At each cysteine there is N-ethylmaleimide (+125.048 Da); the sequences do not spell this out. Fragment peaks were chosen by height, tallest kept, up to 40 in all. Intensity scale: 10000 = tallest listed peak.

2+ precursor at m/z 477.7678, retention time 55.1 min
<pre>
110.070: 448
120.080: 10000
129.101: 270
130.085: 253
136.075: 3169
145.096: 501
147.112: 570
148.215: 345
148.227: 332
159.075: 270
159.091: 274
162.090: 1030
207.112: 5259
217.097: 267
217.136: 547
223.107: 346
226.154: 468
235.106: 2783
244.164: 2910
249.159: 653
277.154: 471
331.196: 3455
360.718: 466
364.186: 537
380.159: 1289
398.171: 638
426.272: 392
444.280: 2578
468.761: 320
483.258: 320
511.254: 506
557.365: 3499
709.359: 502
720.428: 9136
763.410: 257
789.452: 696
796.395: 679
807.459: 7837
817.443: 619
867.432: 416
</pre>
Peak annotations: 120.080 = F immonium; 129.101 = y1-H2O; 130.085 = y1-NH3; 136.075 = Y immonium; 147.112 = y1; 207.112 = a2; 217.097 = b2-H2O; 226.154 = y2-H2O; 235.106 = b2; 244.164 = y2; 249.159 = YL-CO internal; 277.154 = YL internal; 331.196 = y3; 360.718 = y6++; 364.186 = SYL internal; 380.159 = b3-H2O; 398.171 = b3; 426.272 = y4-H2O; 444.280 = y4; 468.761 = precursor-H2O++; 483.258 = a4; 511.254 = b4; 557.365 = y5; 720.428 = y6; 789.452 = y7-H2O; 807.459 = y7
Peptide call: FSYLISPK 0.99
Modified residues: none
Formula: C47H71N9O12
Cleavages seen: 7 of 7
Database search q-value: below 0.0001
Specificity: one end was not made by the enzyme
Residues the ladder does not order: none

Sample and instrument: The study covers Yarrowia lipolytica and Rhodotorula toruloides. Sample details: strain: IFO0880; material: cells; method: label-free data-dependent acquisition, Orbitrap Fusion Lumos. Proteolysis was carried out with trypsin. MS/MS fragmentation: HCD.